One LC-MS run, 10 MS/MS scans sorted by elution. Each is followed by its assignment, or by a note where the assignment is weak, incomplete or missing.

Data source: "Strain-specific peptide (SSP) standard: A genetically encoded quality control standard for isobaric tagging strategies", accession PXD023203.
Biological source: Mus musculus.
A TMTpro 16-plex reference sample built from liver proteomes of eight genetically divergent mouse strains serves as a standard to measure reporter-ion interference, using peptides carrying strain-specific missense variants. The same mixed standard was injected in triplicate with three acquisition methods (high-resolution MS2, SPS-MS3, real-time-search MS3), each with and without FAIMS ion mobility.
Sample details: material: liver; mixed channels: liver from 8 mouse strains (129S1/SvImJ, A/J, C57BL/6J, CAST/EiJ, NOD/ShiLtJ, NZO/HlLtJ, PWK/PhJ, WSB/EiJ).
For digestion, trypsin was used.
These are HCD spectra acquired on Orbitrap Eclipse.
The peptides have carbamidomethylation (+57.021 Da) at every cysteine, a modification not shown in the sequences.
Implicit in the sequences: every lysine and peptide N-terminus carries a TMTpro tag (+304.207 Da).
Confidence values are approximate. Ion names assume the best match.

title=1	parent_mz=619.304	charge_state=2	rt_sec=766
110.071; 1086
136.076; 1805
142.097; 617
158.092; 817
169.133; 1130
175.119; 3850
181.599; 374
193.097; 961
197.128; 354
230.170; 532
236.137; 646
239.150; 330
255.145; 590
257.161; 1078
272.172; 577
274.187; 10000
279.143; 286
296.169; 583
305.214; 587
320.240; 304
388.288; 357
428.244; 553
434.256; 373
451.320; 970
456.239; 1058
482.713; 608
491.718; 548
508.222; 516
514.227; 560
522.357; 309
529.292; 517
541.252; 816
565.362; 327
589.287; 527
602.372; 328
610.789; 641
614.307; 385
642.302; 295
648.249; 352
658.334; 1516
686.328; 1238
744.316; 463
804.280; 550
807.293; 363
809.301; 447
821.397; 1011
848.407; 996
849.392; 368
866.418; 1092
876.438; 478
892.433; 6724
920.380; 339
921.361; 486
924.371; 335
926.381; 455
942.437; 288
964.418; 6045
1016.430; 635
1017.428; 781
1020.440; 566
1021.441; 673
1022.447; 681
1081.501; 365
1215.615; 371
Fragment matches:
imm. Y	136.076
y1-NH3	158.092
y1	175.119
y2-NH3	257.161
y2	274.187
cleaved tag	305.214
a1	428.244
b1	456.239
a2	529.292
precursor-NH3^2+	610.789
a3	658.334
b3	686.328
a4	821.397
b4	849.392
b5	964.418
Putative peptide: ETEYDVR + a sodium ion in place of a proton (+21.982 Da) (site open), 90%
Protein match: Arginase-1 (Arg1, Q61176) | Taxon: Mus musculus

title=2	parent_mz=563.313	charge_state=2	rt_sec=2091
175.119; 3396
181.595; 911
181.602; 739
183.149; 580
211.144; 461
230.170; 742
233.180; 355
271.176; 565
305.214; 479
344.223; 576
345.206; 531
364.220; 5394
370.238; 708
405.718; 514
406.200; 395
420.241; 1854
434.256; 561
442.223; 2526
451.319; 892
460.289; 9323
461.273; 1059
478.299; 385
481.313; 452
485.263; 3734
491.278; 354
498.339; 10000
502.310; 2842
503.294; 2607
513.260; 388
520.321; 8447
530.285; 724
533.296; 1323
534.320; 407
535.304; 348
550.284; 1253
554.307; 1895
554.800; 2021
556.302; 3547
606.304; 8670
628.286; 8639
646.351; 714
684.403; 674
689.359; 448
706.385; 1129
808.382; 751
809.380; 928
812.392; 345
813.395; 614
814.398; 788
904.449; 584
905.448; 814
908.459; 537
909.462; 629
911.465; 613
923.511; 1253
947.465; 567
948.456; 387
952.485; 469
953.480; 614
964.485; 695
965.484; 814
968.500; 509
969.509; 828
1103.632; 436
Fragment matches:
y1	175.119
y2-NH3	271.176
cleaved tag	305.214
b1	442.223
y4-NH3	481.313
a2	485.263
y4	498.339
b2	513.260
precursor-H2O^2+	554.307
precursor-NH3^2+	554.800
b3	628.286
y6	684.403
Putative peptide: DADPILR + a sodium ion in place of a proton (+21.982 Da) (site open), 85%
Protein match: Carbamoyl-phosphate synthase [ammonia], mitochondrial (Cps1, Q8C196) | Taxon: Mus musculus

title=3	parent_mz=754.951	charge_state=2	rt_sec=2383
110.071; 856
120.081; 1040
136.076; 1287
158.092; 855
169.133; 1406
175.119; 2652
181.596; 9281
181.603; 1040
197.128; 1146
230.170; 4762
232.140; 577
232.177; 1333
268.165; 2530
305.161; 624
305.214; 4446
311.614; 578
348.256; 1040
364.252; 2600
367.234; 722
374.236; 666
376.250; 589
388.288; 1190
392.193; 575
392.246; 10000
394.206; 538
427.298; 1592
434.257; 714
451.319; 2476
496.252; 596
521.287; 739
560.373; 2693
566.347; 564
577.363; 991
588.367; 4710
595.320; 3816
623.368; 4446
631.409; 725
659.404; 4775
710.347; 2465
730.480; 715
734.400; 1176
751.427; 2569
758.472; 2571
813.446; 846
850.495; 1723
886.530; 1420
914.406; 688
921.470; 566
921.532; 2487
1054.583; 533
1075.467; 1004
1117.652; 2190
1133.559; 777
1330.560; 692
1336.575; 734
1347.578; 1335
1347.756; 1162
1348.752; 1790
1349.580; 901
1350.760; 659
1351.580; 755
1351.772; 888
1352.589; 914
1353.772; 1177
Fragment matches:
int. PV-CO	169.133
int. PV	197.128
int. PVA	268.165
cleaved tag	305.214
a1	364.252
int. PVAV	367.234
b1	392.246
y1	451.319
a3	560.373
y2	566.347
b3	588.367
y3	623.368
a4	631.409
b4	659.404
a5	730.480
y4-NH3	734.400
y4	751.427
b5	758.472
y5	850.495
b6	886.530
y6	921.532
y8	1117.652
Putative peptide: SPVAVQGS[Formyl]K, 90%
Theoretical neutral mass: 1507.8855 Da | Protein match: Delta(3,5)-Delta(2,4)-dienoyl-CoA isomerase, mitochondrial (Ech1, O35459) | Taxon: Mus musculus

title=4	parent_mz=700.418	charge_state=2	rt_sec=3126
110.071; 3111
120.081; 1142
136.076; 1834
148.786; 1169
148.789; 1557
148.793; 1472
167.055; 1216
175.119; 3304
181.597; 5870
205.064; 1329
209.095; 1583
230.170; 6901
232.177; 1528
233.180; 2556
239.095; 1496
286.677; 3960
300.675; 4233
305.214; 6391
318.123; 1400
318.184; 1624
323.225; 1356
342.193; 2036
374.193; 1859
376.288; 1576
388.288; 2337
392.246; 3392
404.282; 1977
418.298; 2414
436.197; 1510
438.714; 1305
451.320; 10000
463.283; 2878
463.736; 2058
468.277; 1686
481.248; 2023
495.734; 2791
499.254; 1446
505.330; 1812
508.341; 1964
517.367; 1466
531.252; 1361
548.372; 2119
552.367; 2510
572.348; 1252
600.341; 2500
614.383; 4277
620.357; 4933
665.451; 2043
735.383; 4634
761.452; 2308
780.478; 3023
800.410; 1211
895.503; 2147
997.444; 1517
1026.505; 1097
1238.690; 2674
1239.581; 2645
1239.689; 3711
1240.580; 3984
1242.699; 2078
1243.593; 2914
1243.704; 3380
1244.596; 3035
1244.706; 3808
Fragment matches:
cleaved tag	305.214
b1	392.246
y1	451.320
b2	505.330
y2	552.367
b3	620.357
y3	665.451
b4	735.383
y4	780.478
y5	895.503
Putative peptide: SLN[Deamidated]DITK, 99%
Theoretical neutral mass: 1398.8215 Da | Protein match: ATP synthase peripheral stalk subunit OSCP, mitochondrial (Atp5po, Q9DB20) | Taxon: Mus musculus

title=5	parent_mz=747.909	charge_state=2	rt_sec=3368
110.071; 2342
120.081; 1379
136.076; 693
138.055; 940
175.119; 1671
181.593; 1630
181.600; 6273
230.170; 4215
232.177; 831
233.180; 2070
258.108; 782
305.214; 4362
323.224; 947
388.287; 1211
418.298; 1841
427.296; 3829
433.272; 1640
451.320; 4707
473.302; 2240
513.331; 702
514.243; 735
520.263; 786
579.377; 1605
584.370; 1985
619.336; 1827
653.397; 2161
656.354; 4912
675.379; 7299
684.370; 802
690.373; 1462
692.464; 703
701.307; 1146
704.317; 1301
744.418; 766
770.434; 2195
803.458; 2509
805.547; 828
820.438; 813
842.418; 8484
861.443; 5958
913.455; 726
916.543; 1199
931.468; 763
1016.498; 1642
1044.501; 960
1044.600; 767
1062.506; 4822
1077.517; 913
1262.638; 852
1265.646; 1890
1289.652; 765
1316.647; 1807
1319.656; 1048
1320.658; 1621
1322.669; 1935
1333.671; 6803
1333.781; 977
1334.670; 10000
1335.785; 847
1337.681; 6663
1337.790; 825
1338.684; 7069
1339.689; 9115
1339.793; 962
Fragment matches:
cleaved tag	305.214
b1	418.298
y1	451.320
y3	653.397
b5	842.418
y5	861.443
b6	913.455
a7	1016.498
b7	1044.501
y7	1077.517
Putative peptide: LTDADAMK with a sodium ion in place of a proton (+21.982 Da); the site is not settled, 90%
Protein match: ATP synthase F(1) complex subunit alpha, mitochondrial (Atp5f1a, Q03265) | Taxon: Mus musculus

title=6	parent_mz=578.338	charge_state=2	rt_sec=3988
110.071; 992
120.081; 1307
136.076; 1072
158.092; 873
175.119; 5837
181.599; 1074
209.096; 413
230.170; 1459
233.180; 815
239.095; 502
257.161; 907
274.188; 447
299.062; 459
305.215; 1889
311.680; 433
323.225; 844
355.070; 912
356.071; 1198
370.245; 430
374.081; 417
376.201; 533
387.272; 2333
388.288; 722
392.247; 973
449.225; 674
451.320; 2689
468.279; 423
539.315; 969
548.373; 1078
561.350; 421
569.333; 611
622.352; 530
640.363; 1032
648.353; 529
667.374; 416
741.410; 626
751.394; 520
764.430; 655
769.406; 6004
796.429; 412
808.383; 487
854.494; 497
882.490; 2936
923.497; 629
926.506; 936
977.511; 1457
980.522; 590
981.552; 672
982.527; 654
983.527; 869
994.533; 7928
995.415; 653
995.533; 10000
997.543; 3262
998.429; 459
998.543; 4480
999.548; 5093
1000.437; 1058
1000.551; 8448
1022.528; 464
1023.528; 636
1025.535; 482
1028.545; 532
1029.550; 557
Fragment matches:
imm. F	120.081
y1-NH3	158.092
y1	175.119
y2-NH3	257.161
y2	274.188
cleaved tag	305.215
y3-NH3	370.245
y3	387.272
b1	392.247
b2	539.315
precursor-H2O^2+	569.333
b3-H2O	622.352
b3	640.363
a4	741.410
b4-H2O	751.394
y6	764.430
b4	769.406
a5	854.494
b5	882.490
b6	981.552
Putative peptide: SFTELVR, 99%
Theoretical neutral mass: 1154.6620 Da | Protein match: Glycine N-methyltransferase (Gnmt, Q9QXF8) | Taxon: Mus musculus

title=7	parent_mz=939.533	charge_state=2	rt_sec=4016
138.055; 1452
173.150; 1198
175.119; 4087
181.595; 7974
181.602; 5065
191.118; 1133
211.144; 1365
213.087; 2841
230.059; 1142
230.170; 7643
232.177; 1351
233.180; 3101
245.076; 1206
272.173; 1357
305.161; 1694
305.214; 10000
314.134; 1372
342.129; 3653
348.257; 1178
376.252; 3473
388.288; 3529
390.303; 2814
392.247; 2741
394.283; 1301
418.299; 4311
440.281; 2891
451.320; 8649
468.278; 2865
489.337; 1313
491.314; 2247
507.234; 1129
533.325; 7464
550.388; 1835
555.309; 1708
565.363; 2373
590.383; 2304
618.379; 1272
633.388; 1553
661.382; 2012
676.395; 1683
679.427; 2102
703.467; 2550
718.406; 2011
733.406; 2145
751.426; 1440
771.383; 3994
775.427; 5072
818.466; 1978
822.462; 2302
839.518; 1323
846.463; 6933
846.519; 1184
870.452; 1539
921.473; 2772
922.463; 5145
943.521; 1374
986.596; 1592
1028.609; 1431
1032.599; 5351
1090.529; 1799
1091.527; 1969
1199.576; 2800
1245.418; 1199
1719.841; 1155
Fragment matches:
cleaved tag	305.214
a1	390.303
b1	418.299
y1	451.320
y6^2+	468.278
b2	533.325
y2	565.363
a3	633.388
b3	661.382
y3-H2O	676.395
b4	718.406
y4	751.426
b5	775.427
a6	818.466
y5	822.462
b6	846.463
b7	943.521
y7	1032.599
Putative peptide: LDQGGAPLAGT[Formyl]NK, 90%
Theoretical neutral mass: 1877.0504 Da | Protein match: Fructose-bisphosphate aldolase B (Aldob, Q91Y97) | Taxon: Mus musculus

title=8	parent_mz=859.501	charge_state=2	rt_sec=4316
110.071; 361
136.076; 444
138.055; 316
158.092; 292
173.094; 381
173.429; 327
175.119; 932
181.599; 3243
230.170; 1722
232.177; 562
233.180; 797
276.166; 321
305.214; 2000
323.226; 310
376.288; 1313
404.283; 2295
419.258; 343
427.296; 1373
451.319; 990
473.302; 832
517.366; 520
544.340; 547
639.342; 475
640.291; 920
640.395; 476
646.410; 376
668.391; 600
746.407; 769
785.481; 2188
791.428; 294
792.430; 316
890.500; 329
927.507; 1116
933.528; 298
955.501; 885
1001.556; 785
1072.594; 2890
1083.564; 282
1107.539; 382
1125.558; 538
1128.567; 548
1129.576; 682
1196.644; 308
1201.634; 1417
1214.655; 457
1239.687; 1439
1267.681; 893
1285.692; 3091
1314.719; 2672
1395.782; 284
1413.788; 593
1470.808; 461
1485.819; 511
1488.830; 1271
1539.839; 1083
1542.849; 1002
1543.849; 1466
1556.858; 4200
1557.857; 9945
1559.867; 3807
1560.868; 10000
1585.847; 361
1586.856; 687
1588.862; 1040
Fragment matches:
cleaved tag	305.214
a1	376.288
b1	404.283
y1	451.319
b2	517.366
b3	646.410
a6	927.507
b6	955.501
y6	1001.556
y7	1072.594
b8	1196.644
y8	1201.634
a9	1239.687
b9	1267.681
y9	1314.719
Putative peptide: VIEASEIQAK with a sodium ion in place of a proton (+21.982 Da) (unlocalised), 90%

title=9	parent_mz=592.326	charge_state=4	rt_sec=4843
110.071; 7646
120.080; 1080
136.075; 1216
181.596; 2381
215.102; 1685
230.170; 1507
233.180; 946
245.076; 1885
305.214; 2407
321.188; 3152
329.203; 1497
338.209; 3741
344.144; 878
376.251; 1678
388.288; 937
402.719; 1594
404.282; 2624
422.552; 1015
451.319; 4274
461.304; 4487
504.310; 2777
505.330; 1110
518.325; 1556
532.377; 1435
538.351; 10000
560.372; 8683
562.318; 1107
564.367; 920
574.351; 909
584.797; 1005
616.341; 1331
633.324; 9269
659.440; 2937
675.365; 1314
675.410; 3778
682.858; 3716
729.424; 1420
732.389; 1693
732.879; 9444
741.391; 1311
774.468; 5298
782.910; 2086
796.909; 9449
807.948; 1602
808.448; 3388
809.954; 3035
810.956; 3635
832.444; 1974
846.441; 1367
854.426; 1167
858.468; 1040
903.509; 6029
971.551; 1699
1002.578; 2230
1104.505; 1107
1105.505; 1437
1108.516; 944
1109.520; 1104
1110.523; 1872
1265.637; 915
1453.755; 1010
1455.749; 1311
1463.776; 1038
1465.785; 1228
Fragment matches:
imm. H	110.071
int. VD	215.102
int. DE	245.076
cleaved tag	305.214
y3-H2O^2+	329.203
y3^2+	338.209
int. VDE	344.144
b1	404.282
y8^3+	422.552
y1	451.319
b2	461.304
a3	532.377
y2	538.351
b3	560.372
y7^2+	584.797
y8^2+	633.324
b4	659.440
y3	675.410
y9^2+	682.858
y10^2+	732.389
b5	774.468
y11^2+	796.909
y12^2+	854.426
b6	903.509
b7	1002.578
y8	1265.637
y10	1463.776
Putative peptide: VGVVDEVVPEDQVHSK with a sodium ion in place of a proton (+21.982 Da) (unlocalised), 90%
Protein match: Enoyl-CoA delta isomerase 1, mitochondrial (Eci1, P42125) | Taxon: Mus musculus

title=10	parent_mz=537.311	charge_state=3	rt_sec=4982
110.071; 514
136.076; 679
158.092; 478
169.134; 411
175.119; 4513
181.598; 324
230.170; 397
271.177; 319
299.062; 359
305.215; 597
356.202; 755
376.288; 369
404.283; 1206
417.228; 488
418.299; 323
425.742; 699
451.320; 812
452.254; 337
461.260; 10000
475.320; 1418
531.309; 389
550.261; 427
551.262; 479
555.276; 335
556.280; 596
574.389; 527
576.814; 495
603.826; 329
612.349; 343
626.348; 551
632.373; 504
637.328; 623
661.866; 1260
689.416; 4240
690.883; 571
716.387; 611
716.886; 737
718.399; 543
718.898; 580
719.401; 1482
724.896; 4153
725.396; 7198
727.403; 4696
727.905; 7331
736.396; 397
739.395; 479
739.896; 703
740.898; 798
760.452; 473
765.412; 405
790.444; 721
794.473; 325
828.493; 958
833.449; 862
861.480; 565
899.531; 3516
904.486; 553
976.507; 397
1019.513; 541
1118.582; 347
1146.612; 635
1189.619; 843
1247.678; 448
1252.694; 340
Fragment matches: -
Putative peptide: not identified